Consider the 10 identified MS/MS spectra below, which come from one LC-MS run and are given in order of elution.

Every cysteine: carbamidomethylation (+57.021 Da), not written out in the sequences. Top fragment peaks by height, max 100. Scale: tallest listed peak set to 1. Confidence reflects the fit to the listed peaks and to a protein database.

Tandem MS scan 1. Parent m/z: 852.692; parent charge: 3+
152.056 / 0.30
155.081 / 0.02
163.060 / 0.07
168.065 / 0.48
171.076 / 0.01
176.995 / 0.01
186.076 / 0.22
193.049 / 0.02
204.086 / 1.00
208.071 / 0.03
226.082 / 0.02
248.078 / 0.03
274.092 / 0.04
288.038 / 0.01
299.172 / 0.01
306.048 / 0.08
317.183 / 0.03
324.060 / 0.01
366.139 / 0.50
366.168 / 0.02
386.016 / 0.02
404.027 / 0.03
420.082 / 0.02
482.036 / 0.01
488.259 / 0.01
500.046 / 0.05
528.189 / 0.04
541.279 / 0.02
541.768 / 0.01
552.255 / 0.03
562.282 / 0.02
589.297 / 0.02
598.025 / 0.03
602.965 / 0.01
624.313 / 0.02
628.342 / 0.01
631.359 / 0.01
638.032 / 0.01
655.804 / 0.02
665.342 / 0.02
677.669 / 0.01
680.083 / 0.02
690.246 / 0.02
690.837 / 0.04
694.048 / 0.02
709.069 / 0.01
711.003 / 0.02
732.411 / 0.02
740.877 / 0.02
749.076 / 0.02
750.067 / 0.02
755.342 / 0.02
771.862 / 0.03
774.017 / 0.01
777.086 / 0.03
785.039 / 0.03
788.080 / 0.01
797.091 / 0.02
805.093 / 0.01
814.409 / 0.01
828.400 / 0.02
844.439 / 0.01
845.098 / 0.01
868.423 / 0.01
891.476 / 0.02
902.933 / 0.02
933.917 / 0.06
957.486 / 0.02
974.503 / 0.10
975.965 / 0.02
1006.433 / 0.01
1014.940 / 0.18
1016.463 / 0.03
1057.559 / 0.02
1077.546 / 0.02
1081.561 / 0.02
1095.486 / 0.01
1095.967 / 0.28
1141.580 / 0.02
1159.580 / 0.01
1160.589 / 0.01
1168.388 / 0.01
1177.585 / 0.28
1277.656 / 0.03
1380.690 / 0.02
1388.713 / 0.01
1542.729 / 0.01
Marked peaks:
mz,ion
631.36,y5
732.41,y6
552.26,b5
665.34,b6
828.40,b7
226.08,b2-NH3
168.07,oxonium HexNAc-2H2O
186.08,oxonium HexNAc-H2O
204.09,oxonium HexNAc
366.14,oxonium HexHexNAc
528.19,oxonium Hex2HexNAc
589.30,Y1++
690.84,Y2++
771.86,Y3++
933.92,Y5++
974.50,Y0
1177.59,Y1
1380.69,Y2
1542.73,Y3
Rank 1: N[Glycan:HexNAc3Hex6]QTHAIYK
Match confidence: fairly confident
Alternatives: nothing close

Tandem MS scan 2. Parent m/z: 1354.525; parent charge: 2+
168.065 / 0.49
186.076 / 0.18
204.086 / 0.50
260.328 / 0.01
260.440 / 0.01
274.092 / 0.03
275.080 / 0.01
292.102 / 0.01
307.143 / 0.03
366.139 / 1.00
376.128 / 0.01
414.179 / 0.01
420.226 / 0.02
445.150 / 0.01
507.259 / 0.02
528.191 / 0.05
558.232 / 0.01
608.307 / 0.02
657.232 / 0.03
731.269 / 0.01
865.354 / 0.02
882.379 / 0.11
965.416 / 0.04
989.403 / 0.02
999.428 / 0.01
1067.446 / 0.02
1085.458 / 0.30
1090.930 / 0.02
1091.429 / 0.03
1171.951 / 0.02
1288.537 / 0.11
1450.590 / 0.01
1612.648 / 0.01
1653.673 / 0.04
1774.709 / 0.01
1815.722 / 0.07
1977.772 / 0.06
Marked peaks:
mz,ion
307.14,y2
420.23,y3
507.26,y4
608.31,y5
275.08,b2
376.13,b3
445.15,b4-H2O
558.23,b5-H2O
168.07,oxonium HexNAc-2H2O
186.08,oxonium HexNAc-H2O
204.09,oxonium HexNAc
366.14,oxonium HexHexNAc
528.19,oxonium Hex2HexNAc
882.38,Y0
1085.46,Y1
1288.54,Y2
1450.59,Y3
1612.65,Y4
1774.71,Y5
Rank 1: CNTSLCK, glycosylated (about 1826 Da of glycan, composition uncertain)
Match confidence: fairly confident
Alternatives: nothing close

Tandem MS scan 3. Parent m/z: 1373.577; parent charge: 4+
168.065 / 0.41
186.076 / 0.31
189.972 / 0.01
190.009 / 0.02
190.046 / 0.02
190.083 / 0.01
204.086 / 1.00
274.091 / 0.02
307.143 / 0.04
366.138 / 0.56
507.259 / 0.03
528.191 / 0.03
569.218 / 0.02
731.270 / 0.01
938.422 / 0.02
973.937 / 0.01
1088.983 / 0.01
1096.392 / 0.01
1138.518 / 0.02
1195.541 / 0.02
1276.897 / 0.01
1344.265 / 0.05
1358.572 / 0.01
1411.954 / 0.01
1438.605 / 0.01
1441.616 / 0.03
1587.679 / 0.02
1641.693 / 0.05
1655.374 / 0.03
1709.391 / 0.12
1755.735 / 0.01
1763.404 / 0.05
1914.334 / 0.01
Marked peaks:
mz,ion
307.14,y2
507.26,y4
1438.61,y12
1441.62,b12
938.42,b16++
973.94,b17++
1088.98,b19++
1138.52,b20++
1195.54,b21++
168.07,oxonium HexNAc-2H2O
186.08,oxonium HexNAc-H2O
204.09,oxonium HexNAc
366.14,oxonium HexHexNAc
528.19,oxonium Hex2HexNAc
1344.27,Y1+++
1411.95,Y2+++
1914.33,Y0++
Rank 1: CSQKPVTHCVEDGTYLATEVNPADTCCN[Glycan:HexNAc5Hex4]ITVCK
Match confidence: fairly confident
Alternatives: nothing close

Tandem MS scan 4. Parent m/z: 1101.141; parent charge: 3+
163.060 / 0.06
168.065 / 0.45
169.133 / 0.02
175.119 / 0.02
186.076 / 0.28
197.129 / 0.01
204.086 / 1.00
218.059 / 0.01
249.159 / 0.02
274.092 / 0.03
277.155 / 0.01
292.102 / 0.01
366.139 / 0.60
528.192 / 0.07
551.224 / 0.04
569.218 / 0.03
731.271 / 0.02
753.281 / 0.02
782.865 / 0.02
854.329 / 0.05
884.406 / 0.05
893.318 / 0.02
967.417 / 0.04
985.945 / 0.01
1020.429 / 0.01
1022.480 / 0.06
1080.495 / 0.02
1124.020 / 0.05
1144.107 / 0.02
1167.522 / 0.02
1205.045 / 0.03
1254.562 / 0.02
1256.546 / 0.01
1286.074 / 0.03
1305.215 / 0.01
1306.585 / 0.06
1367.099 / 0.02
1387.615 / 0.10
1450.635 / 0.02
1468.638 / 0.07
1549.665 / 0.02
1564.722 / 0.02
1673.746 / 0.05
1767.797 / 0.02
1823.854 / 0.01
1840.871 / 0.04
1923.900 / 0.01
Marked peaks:
mz,ion
175.12,y1
551.22,y4
753.28,y6
854.33,y7
967.42,y8
1080.50,y9
1167.52,y10
1254.56,y11
1564.72,y14
782.87,y14++
277.16,b2
1450.64,y13-NH3
249.16,a2
168.07,oxonium HexNAc-2H2O
186.08,oxonium HexNAc-H2O
204.09,oxonium HexNAc
366.14,oxonium HexHexNAc
528.19,oxonium Hex2HexNAc
1022.48,Y1++
1124.02,Y2++
1205.05,Y3++
1286.07,Y4++
1367.10,Y5++
1840.87,Y0
169.13,internal PV-CO
197.13,internal PV
Rank 1: YLPVNSSLLTSDCSER carrying about 1461 Da of N-glycan of unsettled composition
Match confidence: fairly confident
Alternatives: nothing close

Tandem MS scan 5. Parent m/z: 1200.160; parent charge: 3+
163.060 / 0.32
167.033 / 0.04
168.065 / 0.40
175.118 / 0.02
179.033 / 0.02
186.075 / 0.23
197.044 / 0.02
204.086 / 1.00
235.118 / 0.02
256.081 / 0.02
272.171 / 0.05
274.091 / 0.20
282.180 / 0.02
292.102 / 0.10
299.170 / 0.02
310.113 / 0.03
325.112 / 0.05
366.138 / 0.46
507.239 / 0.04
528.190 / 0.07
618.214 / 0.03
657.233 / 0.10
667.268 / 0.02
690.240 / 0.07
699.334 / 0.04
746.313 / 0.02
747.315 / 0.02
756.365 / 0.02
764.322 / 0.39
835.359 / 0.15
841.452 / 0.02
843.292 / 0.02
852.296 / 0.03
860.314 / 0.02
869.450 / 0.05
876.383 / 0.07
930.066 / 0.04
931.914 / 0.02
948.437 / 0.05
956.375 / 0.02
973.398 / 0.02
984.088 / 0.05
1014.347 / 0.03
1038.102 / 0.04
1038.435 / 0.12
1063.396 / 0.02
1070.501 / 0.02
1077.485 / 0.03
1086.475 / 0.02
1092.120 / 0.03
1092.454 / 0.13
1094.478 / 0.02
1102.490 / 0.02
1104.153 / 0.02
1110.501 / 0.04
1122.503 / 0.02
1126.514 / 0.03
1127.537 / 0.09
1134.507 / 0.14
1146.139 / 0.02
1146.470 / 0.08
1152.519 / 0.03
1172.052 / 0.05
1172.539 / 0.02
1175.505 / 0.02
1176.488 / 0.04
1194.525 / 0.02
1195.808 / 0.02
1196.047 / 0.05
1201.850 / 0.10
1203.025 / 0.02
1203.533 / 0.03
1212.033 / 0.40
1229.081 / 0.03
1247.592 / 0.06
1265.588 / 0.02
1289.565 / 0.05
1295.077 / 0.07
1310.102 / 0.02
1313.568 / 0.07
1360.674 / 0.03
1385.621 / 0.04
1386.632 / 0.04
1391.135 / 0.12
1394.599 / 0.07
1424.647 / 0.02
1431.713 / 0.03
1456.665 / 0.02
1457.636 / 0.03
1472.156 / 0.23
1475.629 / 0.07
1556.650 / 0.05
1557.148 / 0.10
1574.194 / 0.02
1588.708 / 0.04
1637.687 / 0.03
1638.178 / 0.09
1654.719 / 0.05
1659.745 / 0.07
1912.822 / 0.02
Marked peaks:
mz,ion
507.24,y5
667.27,y6
764.32,y7
835.36,y8
948.44,y9
1077.49,y10
1134.51,y11
1247.59,y12
1360.67,y13
1431.71,y14
310.11,b3
860.31,b8
973.40,b9
1086.48,b10
1385.62,b13
1456.67,b14
746.31,y7-H2O
292.10,b3-H2O
843.29,b8-NH3
956.38,b9-NH3
168.07,oxonium HexNAc-2H2O
186.08,oxonium HexNAc-H2O
204.09,oxonium HexNAc
366.14,oxonium HexHexNAc
528.19,oxonium Hex2HexNAc
930.07,Y3+++
984.09,Y4+++
1038.10,Y5+++
1110.50,Y0++
1212.03,Y1++
1313.57,Y2++
1394.60,Y3++
1475.63,Y4++
1556.65,Y5++
282.18,internal LAP
618.21,internal PCGSTD
1038.44,Y5+++ isotope
1386.63,b13 isotope
1557.15,Y5++ isotope
Rank 1: GDHNDSYALLGELAPCGSTDK carrying about 1378 Da of N-glycan of unsettled composition
Match confidence: fairly confident
Alternatives: nothing close

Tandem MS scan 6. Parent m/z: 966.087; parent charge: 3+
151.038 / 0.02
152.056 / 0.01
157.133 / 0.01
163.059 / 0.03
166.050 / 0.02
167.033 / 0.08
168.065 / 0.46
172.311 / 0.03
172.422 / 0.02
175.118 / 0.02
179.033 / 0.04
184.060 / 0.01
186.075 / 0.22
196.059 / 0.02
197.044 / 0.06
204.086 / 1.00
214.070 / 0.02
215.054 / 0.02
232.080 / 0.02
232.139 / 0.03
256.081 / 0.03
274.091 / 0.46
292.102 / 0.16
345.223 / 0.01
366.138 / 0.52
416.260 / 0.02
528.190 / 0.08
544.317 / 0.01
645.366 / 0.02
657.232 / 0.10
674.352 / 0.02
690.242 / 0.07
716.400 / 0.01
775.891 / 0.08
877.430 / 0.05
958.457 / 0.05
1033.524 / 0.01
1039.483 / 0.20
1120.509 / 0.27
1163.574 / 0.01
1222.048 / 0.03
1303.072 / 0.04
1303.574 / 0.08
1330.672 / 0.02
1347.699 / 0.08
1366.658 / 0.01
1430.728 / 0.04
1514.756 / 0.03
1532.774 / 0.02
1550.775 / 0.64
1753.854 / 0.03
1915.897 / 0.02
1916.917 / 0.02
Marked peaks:
mz,ion
175.12,y1
232.14,y2
345.22,y3
416.26,y4
544.32,y5
645.37,y6
716.40,y7
1163.57,y11
157.13,a2
168.07,oxonium HexNAc-2H2O
186.08,oxonium HexNAc-H2O
204.09,oxonium HexNAc
274.09,oxonium NeuAc-H2O
292.10,oxonium NeuAc
366.14,oxonium HexHexNAc
528.19,oxonium Hex2HexNAc
657.23,oxonium HexHexNAcNeuAc
674.35,Y0++
775.89,Y1++
877.43,Y2++
958.46,Y3++
1039.48,Y4++
1120.51,Y5++
1347.70,Y0
1550.78,Y1
1753.85,Y2
1915.90,Y3
Rank 1: ALGFEN[Glycan:HexNAc3Hex4NeuAc1]ATQALGR
Match confidence: fairly confident
Alternatives: nothing close

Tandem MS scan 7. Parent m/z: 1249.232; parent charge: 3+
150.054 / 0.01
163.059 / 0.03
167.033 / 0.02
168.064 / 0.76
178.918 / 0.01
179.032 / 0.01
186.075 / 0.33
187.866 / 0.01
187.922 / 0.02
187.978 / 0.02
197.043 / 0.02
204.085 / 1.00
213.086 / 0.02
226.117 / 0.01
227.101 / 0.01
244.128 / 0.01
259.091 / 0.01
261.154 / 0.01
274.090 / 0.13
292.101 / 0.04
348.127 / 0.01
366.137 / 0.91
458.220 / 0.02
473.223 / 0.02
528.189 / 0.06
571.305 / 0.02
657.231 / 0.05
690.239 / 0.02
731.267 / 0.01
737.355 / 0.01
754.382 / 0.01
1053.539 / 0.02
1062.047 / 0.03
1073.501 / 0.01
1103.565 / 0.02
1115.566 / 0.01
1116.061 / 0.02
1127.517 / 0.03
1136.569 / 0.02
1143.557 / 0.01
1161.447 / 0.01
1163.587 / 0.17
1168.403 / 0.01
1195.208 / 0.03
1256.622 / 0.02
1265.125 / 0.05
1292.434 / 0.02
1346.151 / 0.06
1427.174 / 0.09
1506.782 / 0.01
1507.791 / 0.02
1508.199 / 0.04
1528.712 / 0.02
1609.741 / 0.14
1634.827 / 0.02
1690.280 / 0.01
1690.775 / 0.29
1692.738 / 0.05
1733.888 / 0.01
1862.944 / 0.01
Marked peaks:
mz,ion
261.15,y2
754.38,y6
458.22,b4
571.31,b5
1143.56,b10
1256.62,b11
1506.78,b13
1634.83,b14
1733.89,b15
1862.94,b16
244.13,y2-NH3
737.36,y6-NH3
168.06,oxonium HexNAc-2H2O
186.08,oxonium HexNAc-H2O
204.09,oxonium HexNAc
366.14,oxonium HexHexNAc
528.19,oxonium Hex2HexNAc
1062.05,Y0++
1163.59,Y1++
1265.13,Y2++
1346.15,Y3++
1427.17,Y4++
1508.20,Y5++
Rank 1: VDKDLQSLEDILHQVENK carrying about 1623 Da of N-glycan of unsettled composition
Match confidence: fairly confident
Alternatives: nothing close

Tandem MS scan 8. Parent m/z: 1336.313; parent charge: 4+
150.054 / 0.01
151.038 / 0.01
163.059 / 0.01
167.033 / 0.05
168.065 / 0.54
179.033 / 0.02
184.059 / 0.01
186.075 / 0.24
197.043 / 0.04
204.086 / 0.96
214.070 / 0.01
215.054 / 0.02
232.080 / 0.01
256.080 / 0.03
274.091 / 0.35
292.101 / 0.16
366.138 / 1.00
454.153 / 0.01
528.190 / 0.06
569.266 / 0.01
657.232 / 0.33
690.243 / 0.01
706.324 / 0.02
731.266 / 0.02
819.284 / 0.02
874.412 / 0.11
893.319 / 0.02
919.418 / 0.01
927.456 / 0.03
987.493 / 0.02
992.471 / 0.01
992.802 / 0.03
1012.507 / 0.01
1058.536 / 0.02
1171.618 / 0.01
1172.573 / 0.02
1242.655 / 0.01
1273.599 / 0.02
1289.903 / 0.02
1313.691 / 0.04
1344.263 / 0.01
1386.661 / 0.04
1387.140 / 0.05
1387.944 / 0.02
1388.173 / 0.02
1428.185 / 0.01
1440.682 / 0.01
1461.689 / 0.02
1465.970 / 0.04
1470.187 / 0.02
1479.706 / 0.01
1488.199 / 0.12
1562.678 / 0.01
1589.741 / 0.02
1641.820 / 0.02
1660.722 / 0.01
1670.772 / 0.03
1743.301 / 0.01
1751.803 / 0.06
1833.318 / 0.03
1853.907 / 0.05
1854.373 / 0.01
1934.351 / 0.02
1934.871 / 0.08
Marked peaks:
mz,ion
569.27,y5
706.32,y6
874.41,y8
987.49,y9
1058.54,y10
1171.62,y11
1242.66,y12
1313.69,y13
1641.82,y16
1853.91,y18
927.46,y18++
1012.51,y20++
919.42,b9
168.07,oxonium HexNAc-2H2O
186.08,oxonium HexNAc-H2O
204.09,oxonium HexNAc
274.09,oxonium NeuAc-H2O
292.10,oxonium NeuAc
366.14,oxonium HexHexNAc
528.19,oxonium Hex2HexNAc
657.23,oxonium HexHexNAcNeuAc
992.47,Y1+++
1386.66,Y0++
1488.20,Y1++
1589.74,Y2++
1670.77,Y3++
1751.80,Y4++
992.80,Y1+++ isotope
Rank 1: N[Glycan:HexNAc5Hex6NeuAc2]ISDGFDGIPDNVDAALALPAHSYSGR
Match confidence: fairly confident
Alternatives: nothing close

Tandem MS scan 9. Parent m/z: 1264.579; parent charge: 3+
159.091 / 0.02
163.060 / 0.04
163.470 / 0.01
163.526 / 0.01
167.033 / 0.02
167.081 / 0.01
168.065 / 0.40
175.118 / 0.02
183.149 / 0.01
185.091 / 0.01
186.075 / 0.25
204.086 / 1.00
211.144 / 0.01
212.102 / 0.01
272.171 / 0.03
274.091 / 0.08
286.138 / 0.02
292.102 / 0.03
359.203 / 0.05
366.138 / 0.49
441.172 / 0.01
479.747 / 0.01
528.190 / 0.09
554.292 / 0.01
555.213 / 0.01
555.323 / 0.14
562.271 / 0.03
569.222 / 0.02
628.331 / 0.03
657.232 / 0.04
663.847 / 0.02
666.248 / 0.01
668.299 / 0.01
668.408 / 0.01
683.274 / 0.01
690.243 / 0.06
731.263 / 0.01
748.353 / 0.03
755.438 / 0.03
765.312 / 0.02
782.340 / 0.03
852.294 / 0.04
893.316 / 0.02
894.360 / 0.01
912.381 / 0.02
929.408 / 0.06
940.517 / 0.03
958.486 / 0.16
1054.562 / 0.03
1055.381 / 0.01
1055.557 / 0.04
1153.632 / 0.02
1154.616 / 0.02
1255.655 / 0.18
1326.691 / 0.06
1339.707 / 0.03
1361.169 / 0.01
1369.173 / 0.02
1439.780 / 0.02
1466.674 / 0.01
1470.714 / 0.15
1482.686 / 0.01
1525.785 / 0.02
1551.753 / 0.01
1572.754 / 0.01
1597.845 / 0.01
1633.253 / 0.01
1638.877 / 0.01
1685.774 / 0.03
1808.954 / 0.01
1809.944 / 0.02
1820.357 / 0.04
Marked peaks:
mz,ion
175.12,y1
562.27,y5
748.35,y6
958.49,y8
479.75,y8++
1255.66,y11
628.33,y11++
1326.69,y12
663.85,y12++
1439.78,y13
1597.85,y15
1808.95,y17
212.10,b2
555.21,b5
683.27,b6
782.34,b7
929.41,b8
1482.69,b14
666.25,b6-NH3
765.31,b7-NH3
912.38,b8-NH3
168.07,oxonium HexNAc-2H2O
186.08,oxonium HexNAc-H2O
204.09,oxonium HexNAc
366.14,oxonium HexHexNAc
528.19,oxonium Hex2HexNAc
1369.17,Y0++
1470.71,Y1++
167.08,internal PS-H2O
183.15,internal IP-CO
185.09,internal PS
211.14,internal IP
441.17,internal PNND
554.29,internal PNGTLA
668.30,internal PNNDQV
159.09,imm W
1809.94,y17 isotope
Rank 1: NPNNDQVFPNGTLAPSIPIWGGSWR with an N-glycan of about 1054 Da, composition not settled
Match confidence: fairly confident
Alternatives: nothing close

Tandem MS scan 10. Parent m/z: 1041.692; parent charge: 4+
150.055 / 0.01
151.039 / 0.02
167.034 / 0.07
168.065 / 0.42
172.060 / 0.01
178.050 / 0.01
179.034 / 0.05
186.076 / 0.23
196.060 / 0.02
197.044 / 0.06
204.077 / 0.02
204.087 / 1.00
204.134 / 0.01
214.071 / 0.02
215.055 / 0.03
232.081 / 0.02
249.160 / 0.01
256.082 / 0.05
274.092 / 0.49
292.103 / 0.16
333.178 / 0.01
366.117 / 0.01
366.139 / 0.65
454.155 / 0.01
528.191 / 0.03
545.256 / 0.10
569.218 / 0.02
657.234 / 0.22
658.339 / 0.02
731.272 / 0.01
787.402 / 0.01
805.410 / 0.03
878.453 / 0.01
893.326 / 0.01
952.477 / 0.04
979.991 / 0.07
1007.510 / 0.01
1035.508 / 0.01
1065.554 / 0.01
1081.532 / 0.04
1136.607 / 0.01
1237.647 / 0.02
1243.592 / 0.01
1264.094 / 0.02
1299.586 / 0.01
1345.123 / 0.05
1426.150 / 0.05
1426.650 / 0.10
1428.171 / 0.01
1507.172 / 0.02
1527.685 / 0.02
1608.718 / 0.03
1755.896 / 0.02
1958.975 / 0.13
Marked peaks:
mz,ion
204.13,y2
333.18,y3
545.26,y5
658.34,y6
805.41,y7
952.48,y8
1065.55,y9
1136.61,y10
1237.65,y11
787.40,b8-NH3
1081.53,b10-NH3
249.16,a2
168.07,oxonium HexNAc-2H2O
186.08,oxonium HexNAc-H2O
204.09,oxonium HexNAc
274.09,oxonium NeuAc-H2O
292.10,oxonium NeuAc
366.14,oxonium HexHexNAc
528.19,oxonium Hex2HexNAc
657.23,oxonium HexHexNAcNeuAc
878.45,Y0++
979.99,Y1++
1243.59,Y4++
1755.90,Y0
1958.98,Y1
Rank 1: YLGN[Glycan:HexNAc5Hex5NeuAc2]ATAIFFLPDEGK
Match confidence: fairly confident
Alternatives: nothing close

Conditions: The proteins were cleaved with trypsin. MS/MS fragmentation: HCD.